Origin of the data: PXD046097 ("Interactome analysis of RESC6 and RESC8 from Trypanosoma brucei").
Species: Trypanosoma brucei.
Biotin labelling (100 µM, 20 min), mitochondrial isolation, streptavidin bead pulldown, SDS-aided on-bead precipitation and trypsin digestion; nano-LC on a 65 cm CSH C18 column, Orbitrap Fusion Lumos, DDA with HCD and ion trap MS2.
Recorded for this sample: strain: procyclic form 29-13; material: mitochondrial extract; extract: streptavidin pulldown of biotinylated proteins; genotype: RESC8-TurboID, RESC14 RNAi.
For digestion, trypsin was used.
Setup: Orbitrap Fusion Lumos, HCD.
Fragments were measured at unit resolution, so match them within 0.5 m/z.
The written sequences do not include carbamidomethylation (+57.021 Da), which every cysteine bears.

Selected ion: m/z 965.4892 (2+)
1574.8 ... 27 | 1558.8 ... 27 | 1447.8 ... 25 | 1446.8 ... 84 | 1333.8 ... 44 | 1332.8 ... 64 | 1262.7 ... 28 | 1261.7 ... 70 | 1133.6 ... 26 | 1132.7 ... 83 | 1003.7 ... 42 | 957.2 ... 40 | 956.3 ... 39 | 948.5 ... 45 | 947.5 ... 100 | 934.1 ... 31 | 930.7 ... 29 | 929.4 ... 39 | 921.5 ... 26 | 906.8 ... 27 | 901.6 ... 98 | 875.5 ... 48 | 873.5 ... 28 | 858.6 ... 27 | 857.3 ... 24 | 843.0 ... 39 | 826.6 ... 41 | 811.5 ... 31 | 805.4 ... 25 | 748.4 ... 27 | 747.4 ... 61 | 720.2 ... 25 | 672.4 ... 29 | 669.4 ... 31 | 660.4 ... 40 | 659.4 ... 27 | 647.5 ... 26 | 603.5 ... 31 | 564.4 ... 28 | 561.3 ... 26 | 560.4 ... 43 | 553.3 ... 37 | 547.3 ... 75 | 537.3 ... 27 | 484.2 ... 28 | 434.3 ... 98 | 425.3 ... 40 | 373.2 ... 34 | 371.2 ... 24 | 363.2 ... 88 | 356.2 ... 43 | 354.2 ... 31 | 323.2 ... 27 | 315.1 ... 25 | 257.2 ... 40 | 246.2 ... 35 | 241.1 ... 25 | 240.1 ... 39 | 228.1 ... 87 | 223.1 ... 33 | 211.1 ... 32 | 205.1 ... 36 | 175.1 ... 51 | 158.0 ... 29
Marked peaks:
363.2 y3+
434.3 y4+
547.3 y5+
660.4 y6+
747.4 y7+
875.5 y8+
1003.7 y9+
1132.7 y10+
1261.7 y11+
1332.8 y12+
1446.8 y13+
1574.8 y14+
228.1 b2+
356.2 b3+
484.2 b4+
669.4 b6+
858.6 y8-NH3+
211.1 b2-NH3+
956.3 prec-H2O++
748.4 y7+ iso1
1133.6 y10+ iso1
1262.7 y11+ iso1
1333.8 y12+ iso1
1447.8 y13+ iso1
Proposed peptide: VQQQNAEEQQSLLASEK
Match confidence: 0.99
Elemental formula: C79H132N24O32
Monoisotopic mass: 1928.9439 Da
Precursor mass error: +10.3 ppm
Matched intensity: 46%
Bonds covered: 13 of 16
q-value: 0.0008
Protein match: Dynein heavy chain, putative (Tb08.28L1.260, Q57YY8)
Taxon: Trypanosoma brucei
Precursor neutral mass: 1928.964 Da